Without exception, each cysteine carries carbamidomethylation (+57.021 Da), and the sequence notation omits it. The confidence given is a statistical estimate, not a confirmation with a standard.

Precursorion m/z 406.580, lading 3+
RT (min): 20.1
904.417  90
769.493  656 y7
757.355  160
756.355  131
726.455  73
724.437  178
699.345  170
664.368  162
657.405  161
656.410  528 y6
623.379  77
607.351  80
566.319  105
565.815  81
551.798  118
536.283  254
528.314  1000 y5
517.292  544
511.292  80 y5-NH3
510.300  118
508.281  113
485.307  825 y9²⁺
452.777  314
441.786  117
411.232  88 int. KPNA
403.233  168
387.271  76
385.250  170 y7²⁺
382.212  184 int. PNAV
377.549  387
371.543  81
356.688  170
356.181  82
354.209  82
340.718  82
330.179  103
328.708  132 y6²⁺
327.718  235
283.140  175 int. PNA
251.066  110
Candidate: TFSIIKPNAVK - 99%
Elemental formula: C57H96N14O15 | Calculated mass: 1216.7180 Da | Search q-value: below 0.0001 | Measured neutral mass: 1216.718 Da | Order not shown by the fragments: T1-F2, S3-I4, P7-K11

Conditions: Proteolytic enzyme: trypsin. The instrument in this experiment was Orbitrap Exploris 480; ions were fragmented by HCD.